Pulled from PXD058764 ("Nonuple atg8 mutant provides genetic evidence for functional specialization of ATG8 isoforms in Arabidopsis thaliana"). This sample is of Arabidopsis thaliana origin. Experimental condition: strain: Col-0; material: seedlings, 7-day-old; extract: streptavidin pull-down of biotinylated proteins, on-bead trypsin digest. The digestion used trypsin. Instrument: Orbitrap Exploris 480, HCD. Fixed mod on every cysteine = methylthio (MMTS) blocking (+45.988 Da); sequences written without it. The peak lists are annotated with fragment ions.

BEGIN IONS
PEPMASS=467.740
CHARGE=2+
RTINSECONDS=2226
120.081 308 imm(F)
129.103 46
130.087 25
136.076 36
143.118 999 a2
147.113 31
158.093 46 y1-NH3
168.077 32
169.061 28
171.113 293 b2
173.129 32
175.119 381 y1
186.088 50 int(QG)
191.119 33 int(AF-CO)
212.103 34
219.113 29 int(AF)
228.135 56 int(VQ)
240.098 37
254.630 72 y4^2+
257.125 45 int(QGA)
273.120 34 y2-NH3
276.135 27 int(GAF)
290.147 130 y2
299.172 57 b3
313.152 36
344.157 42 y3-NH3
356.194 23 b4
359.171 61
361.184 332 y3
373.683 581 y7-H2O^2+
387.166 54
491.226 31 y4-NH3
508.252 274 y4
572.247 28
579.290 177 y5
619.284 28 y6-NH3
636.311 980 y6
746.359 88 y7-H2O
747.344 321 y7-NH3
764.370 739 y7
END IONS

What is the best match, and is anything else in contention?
{"AVQGAFADR": "near certain"}

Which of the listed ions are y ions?
y1, y2, y3, y4, y5, y6 and y7.

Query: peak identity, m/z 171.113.
The peak at m/z 171.113 is assigned to b2, which represents the first 2 residues (AV), charge 1+.